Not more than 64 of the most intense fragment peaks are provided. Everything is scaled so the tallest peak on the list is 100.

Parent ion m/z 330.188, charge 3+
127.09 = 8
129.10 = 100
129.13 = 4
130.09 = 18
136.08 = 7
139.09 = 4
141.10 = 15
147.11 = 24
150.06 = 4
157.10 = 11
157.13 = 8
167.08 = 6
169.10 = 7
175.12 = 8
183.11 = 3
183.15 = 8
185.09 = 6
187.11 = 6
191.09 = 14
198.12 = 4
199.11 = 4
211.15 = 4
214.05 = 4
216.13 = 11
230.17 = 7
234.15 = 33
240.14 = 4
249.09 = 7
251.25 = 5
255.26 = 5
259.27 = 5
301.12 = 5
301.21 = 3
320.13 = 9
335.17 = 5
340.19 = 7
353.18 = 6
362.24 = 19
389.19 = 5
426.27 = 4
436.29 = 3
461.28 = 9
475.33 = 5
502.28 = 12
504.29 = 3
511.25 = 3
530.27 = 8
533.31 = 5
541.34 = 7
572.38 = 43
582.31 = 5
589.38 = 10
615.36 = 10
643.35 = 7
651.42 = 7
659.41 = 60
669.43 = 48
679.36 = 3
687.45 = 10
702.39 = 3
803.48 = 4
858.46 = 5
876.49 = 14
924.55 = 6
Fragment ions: 129.10 (y1-H2O) | 130.09 (y1-NH3) | 147.11 (y1) | 185.09 (b2-CH4SO) | 216.13 (y2-H2O) | 234.15 (y2) | 249.09 (b2) | 320.13 (b3) | 353.18 (b4-CH4SO) | 362.24 (y3) | 426.27 (internal PIKS) | 436.29 (internal PPIK) | 475.33 (y4) | 572.38 (y5) | 651.42 (y6-H2O) | 669.43 (y6)
Proposed sequence: TM[+15.9949]APPIKSK (0.99)
Molecular formula: C43H77N11O13S; Calculated monoisotopic mass: 987.5423 Da; Bonds covered: 7 of 8; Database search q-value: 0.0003; Source protein: Ras and Rab interactor 2 (RIN2, Q8WYP3); Location: 472-480; Taxon: Homo sapiens; Stretches of unproven order: T1-M2

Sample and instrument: The sample is from Homo sapiens. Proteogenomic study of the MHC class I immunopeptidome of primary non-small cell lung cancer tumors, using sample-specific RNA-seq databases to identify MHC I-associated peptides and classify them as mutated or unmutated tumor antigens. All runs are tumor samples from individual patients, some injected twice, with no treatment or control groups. Sample conditions: material: lung tumor tissue; clinical group: non-small cell lung carcinoma; extract: MHC class I immunoprecipitation (W6/32), eluted peptides. Enzyme field: none; sample not digested. The measurements were made on orbitrap.